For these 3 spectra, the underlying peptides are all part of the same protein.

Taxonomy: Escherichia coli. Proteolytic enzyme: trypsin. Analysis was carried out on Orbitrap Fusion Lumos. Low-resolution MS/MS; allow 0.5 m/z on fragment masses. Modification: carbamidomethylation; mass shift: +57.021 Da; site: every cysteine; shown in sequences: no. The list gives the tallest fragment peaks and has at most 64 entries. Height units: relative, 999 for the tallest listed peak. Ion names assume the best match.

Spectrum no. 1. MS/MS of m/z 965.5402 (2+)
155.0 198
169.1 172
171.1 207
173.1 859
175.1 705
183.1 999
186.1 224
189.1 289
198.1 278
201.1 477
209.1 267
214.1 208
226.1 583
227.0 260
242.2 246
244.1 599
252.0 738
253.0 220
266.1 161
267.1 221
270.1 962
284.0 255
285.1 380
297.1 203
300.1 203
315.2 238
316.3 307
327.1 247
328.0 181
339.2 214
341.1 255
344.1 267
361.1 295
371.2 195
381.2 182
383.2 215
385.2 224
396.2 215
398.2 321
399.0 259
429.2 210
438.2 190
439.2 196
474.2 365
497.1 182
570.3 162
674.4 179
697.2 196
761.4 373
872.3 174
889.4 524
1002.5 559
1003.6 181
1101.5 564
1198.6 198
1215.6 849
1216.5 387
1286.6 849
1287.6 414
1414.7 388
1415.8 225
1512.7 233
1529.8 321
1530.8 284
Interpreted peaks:
- a2, 173.1
- y1, 175.1
- b2-18, 183.1
- b2, 201.1
- b3-18, 270.1
- y2-17, 344.1
- y2, 361.1
- b4-18, 383.2
- y3, 474.2
- y4-17, 570.3
- y5, 674.4
- b7-18, 697.2
- y6, 761.4
- y7-17, 872.3
- y7, 889.4
- y8, 1002.5
- y8 13C, 1003.6
- y9, 1101.5
- y10-17, 1198.6
- y10, 1215.6
- y10 13C, 1216.5
- y11, 1286.6
- y11 13C, 1287.6
- y12, 1414.7
- y12 13C, 1415.8
- y13-17, 1512.7
- y13, 1529.8
- y13 13C, 1530.8
Best candidate: VTSIDKANVLQSSILWR
Chance of being right: 99%

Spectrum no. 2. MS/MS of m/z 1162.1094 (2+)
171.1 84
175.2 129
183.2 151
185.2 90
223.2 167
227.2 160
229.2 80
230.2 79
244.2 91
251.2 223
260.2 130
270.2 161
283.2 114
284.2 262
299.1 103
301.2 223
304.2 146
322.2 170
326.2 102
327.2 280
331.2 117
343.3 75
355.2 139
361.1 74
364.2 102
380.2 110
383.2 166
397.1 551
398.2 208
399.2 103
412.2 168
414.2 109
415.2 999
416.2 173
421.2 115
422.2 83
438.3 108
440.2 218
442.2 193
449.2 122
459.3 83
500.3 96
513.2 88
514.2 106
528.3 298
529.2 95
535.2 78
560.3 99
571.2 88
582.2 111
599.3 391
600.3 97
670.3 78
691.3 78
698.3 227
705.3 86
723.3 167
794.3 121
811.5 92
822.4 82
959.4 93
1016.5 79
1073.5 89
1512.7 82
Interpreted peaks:
- y2, 260.2
- y3, 331.2
- b3-18, 397.1
- b3, 415.2
- b3 13C, 416.2
- y4-17, 442.2
- y4, 459.3
- a4, 500.3
- b4, 528.3
- b4 13C, 529.2
- y5, 560.3
- a5, 571.2
- b5-17, 582.2
- b5, 599.3
- b5 13C, 600.3
- a6, 670.3
- y6, 691.3
- b6, 698.3
- b7, 811.5
- y9, 1016.5
- y10, 1073.5
- y15, 1512.7
Best candidate: NYHIAVLPGDGIGPEVMTQALK
Chance of being right: 99%

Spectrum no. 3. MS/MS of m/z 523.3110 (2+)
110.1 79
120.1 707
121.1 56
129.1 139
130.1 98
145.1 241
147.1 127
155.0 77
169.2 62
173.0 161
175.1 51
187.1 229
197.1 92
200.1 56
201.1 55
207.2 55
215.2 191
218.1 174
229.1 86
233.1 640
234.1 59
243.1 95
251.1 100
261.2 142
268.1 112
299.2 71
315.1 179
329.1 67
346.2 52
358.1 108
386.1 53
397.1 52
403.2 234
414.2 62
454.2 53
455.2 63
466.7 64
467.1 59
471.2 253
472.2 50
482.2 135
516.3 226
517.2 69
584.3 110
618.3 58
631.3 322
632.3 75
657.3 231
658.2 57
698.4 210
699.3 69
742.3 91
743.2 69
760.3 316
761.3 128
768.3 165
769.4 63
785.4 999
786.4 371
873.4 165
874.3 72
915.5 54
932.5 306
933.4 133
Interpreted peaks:
- imm. F, 120.1
- y1-18, 129.1
- y1, 147.1
- y2-18, 200.1
- y2, 218.1
- a2, 233.1
- b2-18, 243.1
- b2, 261.2
- y3, 315.1
- y4-17, 454.2
- y8^2+, 466.7
- y4, 471.2
- y4 13C, 472.2
- y5, 584.3
- y6, 698.4
- y6 13C, 699.3
- y7, 785.4
- y7 13C, 786.4
- y8-17, 915.5
- y8, 932.5
- y8 13C, 933.4
Best candidate: LFSNLRPAK
Chance of being right: 99%

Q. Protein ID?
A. 3-isopropylmalate dehydrogenase (leuB, Q8X9Z9).

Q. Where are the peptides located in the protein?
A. NYHIAVLPGDGIGPEVMTQALK (4-25), LFSNLRPAK (104-112), VTSIDKANVLQSSILWR (190-206).

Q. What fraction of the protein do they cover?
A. 48/363 residues (13%).